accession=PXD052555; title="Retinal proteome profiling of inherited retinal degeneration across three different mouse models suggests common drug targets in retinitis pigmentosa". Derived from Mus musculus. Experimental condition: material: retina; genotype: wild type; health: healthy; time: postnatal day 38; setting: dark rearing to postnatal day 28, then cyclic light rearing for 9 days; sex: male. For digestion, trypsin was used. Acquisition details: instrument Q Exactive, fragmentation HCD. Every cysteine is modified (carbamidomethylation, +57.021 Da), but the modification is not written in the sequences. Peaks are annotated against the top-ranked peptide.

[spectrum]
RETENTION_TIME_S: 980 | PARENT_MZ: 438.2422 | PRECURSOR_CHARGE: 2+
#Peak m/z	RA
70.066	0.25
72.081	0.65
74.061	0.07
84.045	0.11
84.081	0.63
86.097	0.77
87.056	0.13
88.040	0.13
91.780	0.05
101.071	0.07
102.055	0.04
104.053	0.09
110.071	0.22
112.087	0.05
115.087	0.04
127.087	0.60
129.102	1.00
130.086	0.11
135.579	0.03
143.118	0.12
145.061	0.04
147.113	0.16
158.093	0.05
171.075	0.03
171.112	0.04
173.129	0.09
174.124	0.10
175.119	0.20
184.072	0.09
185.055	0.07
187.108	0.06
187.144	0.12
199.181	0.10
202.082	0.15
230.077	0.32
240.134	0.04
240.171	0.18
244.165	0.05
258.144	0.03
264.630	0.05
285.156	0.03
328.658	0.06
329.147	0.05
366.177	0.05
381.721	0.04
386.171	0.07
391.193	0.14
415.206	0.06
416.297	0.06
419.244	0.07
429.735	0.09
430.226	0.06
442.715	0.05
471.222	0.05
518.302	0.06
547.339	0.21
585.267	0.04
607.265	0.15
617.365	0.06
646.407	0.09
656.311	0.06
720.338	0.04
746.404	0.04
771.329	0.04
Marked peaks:
147.113 y1
416.297 y3
547.339 y4
646.407 y5
230.077 b2
329.147 b3
129.102 y1-H2O
130.086 y1-NH3
87.056 a1
202.082 a2
72.081 imm(V)
84.081 imm(K-NH3)
86.097 imm(L/I)
88.040 imm(D)
104.053 imm(M)
112.087 imm(R-NH3)
Candidate sequences:
1. NDVMIRK (95%)
Calculated monoisotopic mass: 874.4695 Da | Bonds covered: 4 of 6